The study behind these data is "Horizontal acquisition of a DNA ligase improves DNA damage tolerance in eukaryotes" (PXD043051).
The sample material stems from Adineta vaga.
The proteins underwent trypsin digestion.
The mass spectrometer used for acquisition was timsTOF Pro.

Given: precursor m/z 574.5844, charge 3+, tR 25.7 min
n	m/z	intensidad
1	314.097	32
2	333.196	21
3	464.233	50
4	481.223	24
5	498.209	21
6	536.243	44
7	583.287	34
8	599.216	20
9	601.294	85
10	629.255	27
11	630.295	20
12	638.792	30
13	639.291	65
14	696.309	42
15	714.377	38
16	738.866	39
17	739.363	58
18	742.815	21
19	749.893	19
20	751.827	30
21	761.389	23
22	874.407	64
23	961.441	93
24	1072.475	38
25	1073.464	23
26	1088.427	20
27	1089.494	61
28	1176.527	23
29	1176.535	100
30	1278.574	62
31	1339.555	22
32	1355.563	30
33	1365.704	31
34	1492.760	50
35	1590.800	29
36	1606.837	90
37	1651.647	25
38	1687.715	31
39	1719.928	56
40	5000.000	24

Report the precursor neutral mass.
1720.731 Da; that is (m/z − 1.00728) times 3.

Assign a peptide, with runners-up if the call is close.
SNENTSQSC[Carbamidomethyl]IHMWK
Chance of being right: 0.99

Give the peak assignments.
314.097	b3-NH3
333.196	y2
464.233	y3
481.223	y7²⁺
536.243	y8-H2O²⁺
601.294	y4
630.295	y10-H2O²⁺
639.291	y10²⁺
696.309	y11²⁺
714.377	y5
751.827	y12-H2O²⁺
874.407	y6
961.441	y7
1072.475	y8-NH3
1089.494	y8
1176.527	y9